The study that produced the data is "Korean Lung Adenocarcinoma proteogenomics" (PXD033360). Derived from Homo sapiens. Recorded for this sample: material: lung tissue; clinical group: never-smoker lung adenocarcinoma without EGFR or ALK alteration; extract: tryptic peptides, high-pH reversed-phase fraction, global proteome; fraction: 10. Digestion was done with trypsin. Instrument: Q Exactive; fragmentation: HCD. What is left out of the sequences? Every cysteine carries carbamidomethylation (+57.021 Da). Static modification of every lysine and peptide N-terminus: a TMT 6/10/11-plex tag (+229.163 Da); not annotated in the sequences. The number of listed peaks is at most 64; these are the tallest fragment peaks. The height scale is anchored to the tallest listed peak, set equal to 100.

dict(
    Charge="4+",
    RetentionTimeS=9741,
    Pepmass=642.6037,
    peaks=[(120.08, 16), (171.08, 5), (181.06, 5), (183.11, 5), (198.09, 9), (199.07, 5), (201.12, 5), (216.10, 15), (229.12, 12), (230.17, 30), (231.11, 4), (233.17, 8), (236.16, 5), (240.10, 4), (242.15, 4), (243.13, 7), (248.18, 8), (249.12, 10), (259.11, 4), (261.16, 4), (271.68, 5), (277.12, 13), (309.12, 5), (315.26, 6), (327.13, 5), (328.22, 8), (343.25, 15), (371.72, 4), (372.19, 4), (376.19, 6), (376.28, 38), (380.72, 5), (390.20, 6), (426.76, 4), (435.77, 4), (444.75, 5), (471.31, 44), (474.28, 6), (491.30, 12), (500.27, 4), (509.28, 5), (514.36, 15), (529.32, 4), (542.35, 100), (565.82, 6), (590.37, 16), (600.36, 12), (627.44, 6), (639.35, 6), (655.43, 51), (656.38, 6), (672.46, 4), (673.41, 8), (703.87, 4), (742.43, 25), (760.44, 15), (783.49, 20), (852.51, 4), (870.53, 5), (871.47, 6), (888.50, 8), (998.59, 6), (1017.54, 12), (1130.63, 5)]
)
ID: LQALQSQVEFLEQSM(ox)VDK
Posterior probability: 90%
Close rivals: none in contention
PTMs: oxidation on M15 | Molecular formula: C107[13C]8H189N25[15N]2O36S | Calculated mass: 2566.3718 Da | Mass error: +5.4 ppm | Share of listed intensity explained: 76% | Backbone bonds with an ion: 10 of 17 | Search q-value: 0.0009 | Organism: Homo sapiens
Matched peaks:
immonium F 120.08
QS-H2O internal 198.09
VE-CO internal 201.12
QS internal 216.10
VE internal 229.12
intact tag 230.17
FL-CO internal 233.17
LQ internal 242.15
LE internal 243.13
EF-CO internal 249.12
EF-H2O internal 259.11
FL internal 261.16
EF internal 277.12
a1 315.26
b1 343.25
EFL-H2O internal 372.19
VEF internal 376.19
y1 376.28
EFL internal 390.20
b2 471.31
y2-NH3 474.28
y2 491.30
a3 514.36
b3 542.35
y3 590.37
a4 627.44
b4 655.43
y4-CH4SO 673.41
y5-CH4SO 760.44
b5 783.49
b6-H2O 852.51
b6 870.53
y6-CH4SO 888.50
b7 998.59
y7-CH4SO 1017.54
y8-CH4SO 1130.63